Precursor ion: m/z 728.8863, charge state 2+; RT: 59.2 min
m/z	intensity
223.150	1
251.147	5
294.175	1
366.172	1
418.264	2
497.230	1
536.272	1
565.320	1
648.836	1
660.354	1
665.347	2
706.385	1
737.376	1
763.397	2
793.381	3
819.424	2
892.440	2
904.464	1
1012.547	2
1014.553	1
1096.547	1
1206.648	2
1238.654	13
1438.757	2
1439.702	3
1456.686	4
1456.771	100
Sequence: HLDGLQEVFGLTK
Assignment confidence: 90%
Formula: C66H105N17O20
Mass error: -9.7 ppm
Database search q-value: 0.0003
Observed mass: 1455.758 Da
Order not shown by the fragments: G4-L5, Q6-E7, L11-K13
Peaks accounted for: 1456.77 precursor, 251.15 b2, 793.38 b7, 418.26 y4, 892.44 b8, 1206.65 y11, 223.15 a2, 1096.55 b10, 565.32 y5, 366.17 b3, 660.35 y12 2+, 536.27 b5, 904.46 y8-NH3

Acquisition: The enzyme used for digestion was trypsin.